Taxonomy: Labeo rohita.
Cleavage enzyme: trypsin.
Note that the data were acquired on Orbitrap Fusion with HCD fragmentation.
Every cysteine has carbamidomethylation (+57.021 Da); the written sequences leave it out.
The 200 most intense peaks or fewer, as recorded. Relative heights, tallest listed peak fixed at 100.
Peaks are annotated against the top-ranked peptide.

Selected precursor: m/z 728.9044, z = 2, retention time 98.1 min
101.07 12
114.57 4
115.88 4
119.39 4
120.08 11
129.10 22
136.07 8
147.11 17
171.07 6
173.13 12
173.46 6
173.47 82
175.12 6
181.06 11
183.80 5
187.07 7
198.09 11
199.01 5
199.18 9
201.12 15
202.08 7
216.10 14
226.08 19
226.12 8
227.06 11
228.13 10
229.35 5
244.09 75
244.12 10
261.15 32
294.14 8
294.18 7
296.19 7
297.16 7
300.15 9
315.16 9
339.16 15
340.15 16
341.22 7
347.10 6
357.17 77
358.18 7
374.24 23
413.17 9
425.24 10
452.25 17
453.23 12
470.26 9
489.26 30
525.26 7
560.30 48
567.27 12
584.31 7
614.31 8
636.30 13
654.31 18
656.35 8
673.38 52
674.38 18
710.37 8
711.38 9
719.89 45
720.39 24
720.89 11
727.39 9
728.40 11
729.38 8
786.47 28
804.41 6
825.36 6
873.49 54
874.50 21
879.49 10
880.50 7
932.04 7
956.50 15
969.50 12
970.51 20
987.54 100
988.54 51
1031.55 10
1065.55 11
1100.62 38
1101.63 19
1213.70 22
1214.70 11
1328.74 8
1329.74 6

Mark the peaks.
147.11 (y1), 261.15 (y2), 374.24 (y3), 489.26 (y4), 560.30 (y5), 673.38 (y6), 786.47 (y7), 873.49 (y8), 987.54 (y9), 1100.62 (y10), 1213.70 (y11), 1328.74 (y12), 244.09 (b2), 357.17 (b3), 470.26 (b4), 584.31 (b5), 129.10 (y1-H2O), 656.35 (y6-NH3), 970.51 (y9-NH3), 226.08 (b2-H2O), 227.06 (b2-NH3), 339.16 (b3-H2O), 340.15 (b3-NH3), 452.25 (b4-H2O), 453.23 (b4-NH3), 567.27 (b5-NH3), 654.31 (b6-NH3), 879.49 (b8-H2O), 1065.55 (b10-H2O), 101.07 (a1), 216.10 (a2), 719.89 (p-H2O 2+), 173.13 (int(SL-CO)), 187.07 (int(AD)), 201.12 (int(SL)), 202.08 (int(NS)), 228.13 (int(LN)), 297.16 (int(LNS-H2O)), 300.15 (int(LAD)), 315.16 (int(LNS)), 358.18 (b3 isotope), 674.38 (y6 isotope), 720.39 (p-H2O 2+ isotope), 720.89 (p-H2O 2+ 2nd isotope), 874.50 (y8 isotope), 880.50 (b8-H2O isotope), 988.54 (y9 isotope), 1101.63 (y10 isotope), 1214.70 (y11 isotope), 1329.74 (y12 isotope)

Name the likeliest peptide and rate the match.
{"QDLLNSLLADLNK": "99%"}

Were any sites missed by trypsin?
Zero missed sites.

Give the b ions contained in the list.
b2, b3, b4 and b5.

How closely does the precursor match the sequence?
Calculated m/z 728.9039 implies an error of +0.6 ppm.

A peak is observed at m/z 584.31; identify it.
The ion b5 accounts for m/z 584.31: the first 5 residues (QDLLN), charge 1+.